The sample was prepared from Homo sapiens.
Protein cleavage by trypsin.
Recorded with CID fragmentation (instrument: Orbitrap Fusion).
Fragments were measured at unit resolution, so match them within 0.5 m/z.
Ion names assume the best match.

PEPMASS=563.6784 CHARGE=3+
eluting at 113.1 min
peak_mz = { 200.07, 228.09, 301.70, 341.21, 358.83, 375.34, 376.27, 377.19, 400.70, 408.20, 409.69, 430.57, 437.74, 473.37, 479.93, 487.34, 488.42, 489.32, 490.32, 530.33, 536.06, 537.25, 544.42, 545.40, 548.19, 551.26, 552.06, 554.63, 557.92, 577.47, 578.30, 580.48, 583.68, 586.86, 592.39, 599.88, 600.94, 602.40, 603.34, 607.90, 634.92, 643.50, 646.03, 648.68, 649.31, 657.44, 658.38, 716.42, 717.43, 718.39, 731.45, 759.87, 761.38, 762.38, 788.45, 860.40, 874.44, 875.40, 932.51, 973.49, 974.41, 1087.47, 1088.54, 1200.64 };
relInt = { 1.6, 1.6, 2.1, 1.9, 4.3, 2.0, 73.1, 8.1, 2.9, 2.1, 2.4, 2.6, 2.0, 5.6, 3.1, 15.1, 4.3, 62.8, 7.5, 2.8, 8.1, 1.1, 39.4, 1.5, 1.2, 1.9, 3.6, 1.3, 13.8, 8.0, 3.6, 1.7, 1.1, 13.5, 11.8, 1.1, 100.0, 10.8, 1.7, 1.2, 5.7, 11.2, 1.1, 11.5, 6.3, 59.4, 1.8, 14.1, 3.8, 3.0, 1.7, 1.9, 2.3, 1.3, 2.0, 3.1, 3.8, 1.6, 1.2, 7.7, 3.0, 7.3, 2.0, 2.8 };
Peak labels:
* 376.27 = y1
* 489.32 = y2
* 602.40 = y3
* 301.70 = y3^2
* 716.42 = y4
* 358.83 = y4^2
* 408.20 = y5^2
* 577.47 = y8^2
* 761.38 = b7
* 874.44 = b8
* 437.74 = b8^2
* 973.49 = b9
* 487.34 = b9^2
* 1087.47 = b10
* 544.42 = b10^2
* 1200.64 = b11
* 600.94 = b11^2
* 657.44 = b12^2
* 536.06 = b5 or b10-17^2
* 648.68 = b12-18^2 or b12-17^2
* 557.92 = precursor-18^3
* 377.19 = y1 M+1
* 490.32 = y2 M+1
* 603.34 = y3 M+1
* 717.43 = y4 M+1
* 762.38 = b7 M+1
* 875.40 = b8 M+1
* 974.41 = b9 M+1
* 1088.54 = b10 M+1
Possible peptides:
#1 IGDLHPQIVNLLK[TMT6plex] 99%
Modifications: a TMT 6/10/11-plex tag on K13; Formula: C75[13C]4H134N19[15N]O20; Explained intensity: 81%; Protein: Collagen alpha-3(VI) chain (COL6A3, P12111); Protein's organism: Homo sapiens; Precursor neutral mass: 1688.013 Da; Residues the ladder does not order: I1-H5, P6-Q7